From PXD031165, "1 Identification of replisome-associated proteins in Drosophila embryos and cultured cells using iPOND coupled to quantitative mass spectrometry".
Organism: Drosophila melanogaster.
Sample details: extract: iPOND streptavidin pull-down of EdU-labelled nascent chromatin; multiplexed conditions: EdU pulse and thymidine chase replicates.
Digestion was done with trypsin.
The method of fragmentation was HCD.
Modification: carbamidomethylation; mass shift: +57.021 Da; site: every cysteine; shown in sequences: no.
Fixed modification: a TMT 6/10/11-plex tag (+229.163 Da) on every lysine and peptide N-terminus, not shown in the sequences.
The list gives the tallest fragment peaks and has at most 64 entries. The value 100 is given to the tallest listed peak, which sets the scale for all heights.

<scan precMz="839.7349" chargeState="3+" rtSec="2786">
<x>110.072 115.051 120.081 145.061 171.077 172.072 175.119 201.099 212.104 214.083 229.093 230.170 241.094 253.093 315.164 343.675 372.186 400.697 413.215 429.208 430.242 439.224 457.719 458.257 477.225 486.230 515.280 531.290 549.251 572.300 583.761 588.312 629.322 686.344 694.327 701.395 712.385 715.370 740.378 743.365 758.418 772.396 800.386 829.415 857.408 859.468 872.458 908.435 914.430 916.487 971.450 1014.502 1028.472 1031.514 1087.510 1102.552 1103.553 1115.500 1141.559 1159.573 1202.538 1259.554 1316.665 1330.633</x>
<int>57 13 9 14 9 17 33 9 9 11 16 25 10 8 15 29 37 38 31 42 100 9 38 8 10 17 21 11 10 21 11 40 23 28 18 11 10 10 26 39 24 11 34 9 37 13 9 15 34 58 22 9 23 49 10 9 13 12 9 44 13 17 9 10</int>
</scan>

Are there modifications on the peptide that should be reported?
No, nothing to report.

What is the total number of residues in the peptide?
Peptide length = 31 residues.

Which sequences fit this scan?
GGGGGGGGGGGGGGSSGVGADGTGLGTPGTR
How sure: 0.99
Close rivals: none

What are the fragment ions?
y1 175.119, y4 430.242, y5 531.290, y6 588.312, y7 701.395, y8 758.418, y9 859.468, y10 916.487, y11 1031.514, y12 1102.552, y13 1159.573, b4 458.257, b5 515.280, b6 572.300, b7 629.322, b8 686.344, b9 743.365, b10 800.386, b11 857.408, b12 914.430, b13 971.450, b14 1028.472, b15 1115.500, b16 1202.538, b17 1259.554, y4-NH3 413.215, y13-H2O 1141.559, a9 715.370, a10 772.396, a11 829.415, a15 1087.510, internal GG 115.051, internal GS 145.061, internal GGG 172.072, internal GGGG 229.093, whole tag 230.170